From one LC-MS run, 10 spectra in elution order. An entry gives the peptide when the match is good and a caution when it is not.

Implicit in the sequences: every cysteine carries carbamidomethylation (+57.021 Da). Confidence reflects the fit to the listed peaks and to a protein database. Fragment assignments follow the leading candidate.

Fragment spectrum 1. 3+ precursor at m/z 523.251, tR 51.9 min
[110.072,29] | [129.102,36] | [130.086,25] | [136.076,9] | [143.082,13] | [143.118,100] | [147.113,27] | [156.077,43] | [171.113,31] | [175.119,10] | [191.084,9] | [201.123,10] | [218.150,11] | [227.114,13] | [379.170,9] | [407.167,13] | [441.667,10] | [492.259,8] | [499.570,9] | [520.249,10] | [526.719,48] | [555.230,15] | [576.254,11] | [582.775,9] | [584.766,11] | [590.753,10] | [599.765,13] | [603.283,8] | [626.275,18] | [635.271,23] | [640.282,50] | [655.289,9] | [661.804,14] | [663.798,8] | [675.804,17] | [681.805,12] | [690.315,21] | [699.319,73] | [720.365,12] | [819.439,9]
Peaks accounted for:
mz,ion
147.113,y1+
218.150,y2+
663.798,y13++
699.319,y14++
499.570,y15+++
171.113,b2+
129.102,y1-H2O+
130.086,y1-NH3+
201.123,y2-NH3+
655.289,y13-NH3++
690.315,y14-H2O++
143.118,a2+
143.082,AA internal
Best match: AVAQGNLSSADVQAAK plus a calcium ion in place of two protons (+37.947 Da), site not determined
ID confidence: 40%

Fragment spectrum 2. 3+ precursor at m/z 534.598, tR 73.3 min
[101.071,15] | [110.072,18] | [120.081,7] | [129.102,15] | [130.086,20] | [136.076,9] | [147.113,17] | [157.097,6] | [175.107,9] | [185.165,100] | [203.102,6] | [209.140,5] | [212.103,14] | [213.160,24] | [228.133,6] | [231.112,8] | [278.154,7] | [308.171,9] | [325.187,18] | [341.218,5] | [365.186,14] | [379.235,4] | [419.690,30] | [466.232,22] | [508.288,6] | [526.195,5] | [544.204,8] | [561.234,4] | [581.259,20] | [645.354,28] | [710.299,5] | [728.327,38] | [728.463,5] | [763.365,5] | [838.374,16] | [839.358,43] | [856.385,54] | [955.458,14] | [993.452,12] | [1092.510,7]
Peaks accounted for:
mz,ion
147.113,y1+
763.365,y6+
993.452,y8+
1092.510,y9+
203.102,b2+
728.327,b13++
129.102,y1-H2O+
130.086,y1-NH3+
175.107,a2+
308.171,GLH internal
110.072,Imm-H
136.076,Imm-Y
Best match: TTGLHVTEYED[Dehydrated]NLK
ID confidence: 30%
Could also be: TTGLHVTEYE[Dehydrated]DNLK, probability 5%

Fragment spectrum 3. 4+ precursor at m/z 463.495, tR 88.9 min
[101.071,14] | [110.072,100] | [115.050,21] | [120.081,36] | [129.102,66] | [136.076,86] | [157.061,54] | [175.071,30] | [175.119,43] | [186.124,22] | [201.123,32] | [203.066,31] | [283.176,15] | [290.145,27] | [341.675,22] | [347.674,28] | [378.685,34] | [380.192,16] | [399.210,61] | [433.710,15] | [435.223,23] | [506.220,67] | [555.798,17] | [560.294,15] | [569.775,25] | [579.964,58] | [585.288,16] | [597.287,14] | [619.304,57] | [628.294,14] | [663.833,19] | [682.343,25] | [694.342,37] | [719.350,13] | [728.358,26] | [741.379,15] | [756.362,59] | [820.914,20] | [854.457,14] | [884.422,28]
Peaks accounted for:
mz,ion
175.119,y1+
290.145,y2+
506.220,y4+
619.304,y5+
756.362,y6+
378.685,y6++
884.422,y7+
555.798,y9++
663.833,y11++
728.358,y12++
820.914,y14++
579.964,y15+++
435.223,y15++++
741.379,b7+
854.457,b8+
433.710,y7-H2O++
719.350,y12-H2O++
186.124,GK internal
201.123,LS internal
283.176,PGK internal
628.294,PGKETD internal
101.071,Imm-Q
110.072,Imm-H
Best match: IPGKETDLLQHLSES[Formyl]R
ID confidence: 85%
Could also be: IPGKETDLLQHLS[Formyl]ESR, probability 5%
Monoisotopic mass: 1849.9534 Da
Explained intensity: 56%
Protein match: Carnitine O-palmitoyltransferase 1, muscle isoform (Cpt1b, Q924X2)

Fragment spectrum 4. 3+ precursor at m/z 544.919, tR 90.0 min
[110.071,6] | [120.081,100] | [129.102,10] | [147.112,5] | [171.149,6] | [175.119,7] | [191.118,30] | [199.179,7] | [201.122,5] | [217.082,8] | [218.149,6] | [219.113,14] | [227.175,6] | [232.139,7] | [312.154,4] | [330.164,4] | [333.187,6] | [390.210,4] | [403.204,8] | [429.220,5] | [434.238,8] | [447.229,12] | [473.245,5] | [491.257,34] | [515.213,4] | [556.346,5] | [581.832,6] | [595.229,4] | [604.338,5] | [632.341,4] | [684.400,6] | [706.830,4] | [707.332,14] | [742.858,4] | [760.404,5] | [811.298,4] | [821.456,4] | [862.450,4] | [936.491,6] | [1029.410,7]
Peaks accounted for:
mz,ion
175.119,y1+
232.139,y2+
333.187,y3+
434.238,y4+
491.257,y5+
604.338,y6+
219.113,b2+
1029.410,b10+
473.245,y5-H2O+
191.118,a2+
120.081,Imm-F
Best match: FASEIAGVDDLGTTGR with an aluminium ion in place of three protons (+23.958 Da) (unlocalised)
ID confidence: 40%

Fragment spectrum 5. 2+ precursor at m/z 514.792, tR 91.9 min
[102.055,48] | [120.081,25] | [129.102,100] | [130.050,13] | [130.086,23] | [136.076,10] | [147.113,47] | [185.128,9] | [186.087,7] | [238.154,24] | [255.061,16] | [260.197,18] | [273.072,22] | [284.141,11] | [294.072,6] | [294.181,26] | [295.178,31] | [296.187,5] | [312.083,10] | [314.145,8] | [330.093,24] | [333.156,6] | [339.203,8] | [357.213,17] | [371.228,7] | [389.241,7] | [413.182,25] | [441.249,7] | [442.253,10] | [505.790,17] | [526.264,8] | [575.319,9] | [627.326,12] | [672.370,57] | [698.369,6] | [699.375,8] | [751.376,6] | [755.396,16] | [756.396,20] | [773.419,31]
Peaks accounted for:
mz,ion
147.113,y1+
260.197,y2+
389.241,y3+
575.319,y4+
672.370,y5+
773.419,y6+
357.213,b3+
129.102,y1-H2O+
130.086,y1-NH3+
371.228,y3-H2O+
756.396,y6-NH3+
442.253,y7-H2O++
238.154,b2-H2O+
339.203,b3-H2O+
751.376,b6-H2O+
505.790,parent-H2O++
284.141,PW internal
413.182,PWE internal
526.264,PWEL internal
102.055,Imm-E
Best match: [Formyl]-VKTPWELK
ID confidence: 90%
Monoisotopic mass: 1027.5702 Da
Explained intensity: 65%

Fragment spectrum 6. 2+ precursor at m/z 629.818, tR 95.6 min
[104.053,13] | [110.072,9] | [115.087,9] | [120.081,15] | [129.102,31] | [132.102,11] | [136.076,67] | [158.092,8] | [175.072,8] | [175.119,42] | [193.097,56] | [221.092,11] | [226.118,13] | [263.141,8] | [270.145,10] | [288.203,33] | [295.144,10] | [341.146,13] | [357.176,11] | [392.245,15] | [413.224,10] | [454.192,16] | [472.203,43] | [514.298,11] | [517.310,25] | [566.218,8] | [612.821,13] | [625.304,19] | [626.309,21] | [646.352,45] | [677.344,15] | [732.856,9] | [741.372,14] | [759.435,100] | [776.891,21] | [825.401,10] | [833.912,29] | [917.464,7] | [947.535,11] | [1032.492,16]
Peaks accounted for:
mz,ion
175.119,y1+
517.310,y4+
646.352,y5+
759.435,y6+
158.092,y1-NH3+
Best match: D[Dehydrated]SDSILETLQR
ID confidence: 15%
Could also be: DSD[Dehydrated]SILETLQR, probability 10%; DS[Dehydrated]DSILETLQR, probability 5%

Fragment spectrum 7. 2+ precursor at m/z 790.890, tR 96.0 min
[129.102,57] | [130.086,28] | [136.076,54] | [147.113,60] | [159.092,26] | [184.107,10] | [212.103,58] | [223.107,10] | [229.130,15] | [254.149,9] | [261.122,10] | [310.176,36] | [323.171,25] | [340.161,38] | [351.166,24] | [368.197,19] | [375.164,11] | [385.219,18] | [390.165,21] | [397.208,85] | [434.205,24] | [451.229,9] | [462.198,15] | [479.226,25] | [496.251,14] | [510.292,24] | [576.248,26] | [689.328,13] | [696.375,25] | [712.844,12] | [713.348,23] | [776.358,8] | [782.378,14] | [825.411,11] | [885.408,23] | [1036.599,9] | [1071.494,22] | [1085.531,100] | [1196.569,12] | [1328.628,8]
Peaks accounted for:
mz,ion
147.113,y1+
310.176,y2+
397.208,y3+
510.292,y4+
696.375,y5+
825.411,y6+
1085.531,y8+
712.844,y11++
254.149,b2+
368.197,b3+
496.251,b4+
885.408,b7+
1071.494,b8+
130.086,y1-NH3+
1196.569,y9-NH3+
351.166,b3-NH3+
479.226,b4-NH3+
434.205,b7-H2O++
129.102,a1+
782.378,parent-NH3++
184.107,PN-CO internal
212.103,PN internal
261.122,PY internal
340.161,PNQ internal
390.165,PYE internal
576.248,PYEW internal
689.328,PYEWI internal
776.358,PYEWIS internal
136.076,Imm-Y
159.092,Imm-W
Best match: [Formyl]-KPNQPYEWISYK
ID confidence: 70%
Could also be: K[Formyl]PNQPYEWISYK, probability 20%
Protein match: Long-chain-fatty-acid--CoA ligase 1 (Acsl1, P41216)

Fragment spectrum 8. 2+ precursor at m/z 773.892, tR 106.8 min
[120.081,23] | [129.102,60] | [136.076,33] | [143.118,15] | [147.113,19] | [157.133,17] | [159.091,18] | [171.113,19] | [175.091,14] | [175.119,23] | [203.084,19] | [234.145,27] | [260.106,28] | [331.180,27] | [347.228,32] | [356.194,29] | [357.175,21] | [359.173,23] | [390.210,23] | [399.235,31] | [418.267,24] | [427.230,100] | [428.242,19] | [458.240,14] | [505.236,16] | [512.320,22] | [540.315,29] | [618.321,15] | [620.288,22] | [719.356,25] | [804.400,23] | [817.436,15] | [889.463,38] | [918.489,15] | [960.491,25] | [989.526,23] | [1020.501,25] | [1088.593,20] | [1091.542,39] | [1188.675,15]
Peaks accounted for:
mz,ion
147.113,y1+
234.145,y2+
620.288,y6+
719.356,y7+
889.463,y9+
1020.501,y10+
1091.542,y11+
357.175,b4+
129.102,y1-H2O+
260.106,AMG internal
359.173,GVAM internal
Best match: ADIGVAMGIVGS[Formyl]DVSK
ID confidence: 80%

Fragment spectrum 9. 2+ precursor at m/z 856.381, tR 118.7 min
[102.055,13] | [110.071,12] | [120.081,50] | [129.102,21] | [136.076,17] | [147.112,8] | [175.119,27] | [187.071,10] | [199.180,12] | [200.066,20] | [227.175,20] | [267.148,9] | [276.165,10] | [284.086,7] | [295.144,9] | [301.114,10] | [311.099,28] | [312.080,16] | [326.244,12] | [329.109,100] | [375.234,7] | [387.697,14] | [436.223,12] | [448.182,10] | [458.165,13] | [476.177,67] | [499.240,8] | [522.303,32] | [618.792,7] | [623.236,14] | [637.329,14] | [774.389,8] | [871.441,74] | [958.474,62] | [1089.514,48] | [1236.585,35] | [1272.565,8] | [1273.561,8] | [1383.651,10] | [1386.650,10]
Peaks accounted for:
mz,ion
175.119,y1+
276.165,y2+
375.234,y3+
522.303,y4+
637.329,y5+
774.389,y6+
871.441,y7+
436.223,y7++
958.474,y8+
1089.514,y9+
1236.585,y10+
618.792,y10++
1383.651,y11+
200.066,b2+
329.109,b3+
476.177,b4+
311.099,b3-H2O+
312.080,b3-NH3+
458.165,b4-H2O+
301.114,a3+
448.182,a4+
187.071,GE internal
267.148,FF-CO internal
295.144,FF internal
102.055,Imm-E
110.071,Imm-H
120.081,Imm-F
Best match: [Formyl]-NGEFFMSPHDFVTR
ID confidence: 85%
Monoisotopic mass: 1710.7460 Da
Explained intensity: 82%
Protein match: Electrogenic aspartate/glutamate antiporter SLC25A13, mitochondrial (Slc25a13, Q9QXX4)

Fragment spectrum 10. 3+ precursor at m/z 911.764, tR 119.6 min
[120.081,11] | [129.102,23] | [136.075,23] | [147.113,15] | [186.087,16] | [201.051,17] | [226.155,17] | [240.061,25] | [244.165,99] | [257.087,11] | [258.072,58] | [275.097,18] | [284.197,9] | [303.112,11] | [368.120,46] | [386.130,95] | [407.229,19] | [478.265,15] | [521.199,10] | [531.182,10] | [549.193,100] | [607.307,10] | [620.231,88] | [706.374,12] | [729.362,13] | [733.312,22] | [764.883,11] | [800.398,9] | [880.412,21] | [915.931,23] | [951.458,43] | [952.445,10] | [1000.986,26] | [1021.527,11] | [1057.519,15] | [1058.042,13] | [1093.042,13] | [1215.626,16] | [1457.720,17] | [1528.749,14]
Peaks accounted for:
mz,ion
147.113,y1+
244.165,y2+
407.229,y3+
478.265,y4+
607.307,y5+
706.374,y6+
1021.527,y9+
1215.626,y11+
1457.720,y14+
729.362,y14++
1528.749,y15+
764.883,y15++
800.398,y16++
880.412,y17++
915.931,y18++
951.458,y19++
1000.986,y20++
1057.519,y21++
1093.042,y22++
201.051,b2+
258.072,b3+
386.130,b4+
549.193,b5+
620.231,b6+
733.312,b7+
129.102,y1-H2O+
226.155,y2-H2O+
240.061,b3-H2O+
368.120,b4-H2O+
531.182,b5-H2O+
521.199,a5+
186.087,GQ internal
284.197,ALV internal
303.112,AAC internal
136.075,Imm-Y
Best match: [Formyl]-DGGQYALVAACAAGGQGHAMIVEAYPK
ID confidence: 90%
Monoisotopic mass: 2732.2687 Da
Explained intensity: 94%
Protein match: Trifunctional enzyme subunit beta, mitochondrial (Hadhb, Q99JY0)

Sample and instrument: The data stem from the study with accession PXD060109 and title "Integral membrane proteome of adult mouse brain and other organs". Species of origin: Mus musculus. Sample conditions: genotype: wild type; material: heart; extract: integral membrane fraction (carbonate-extracted); time: adult. Digestion was done with trypsin.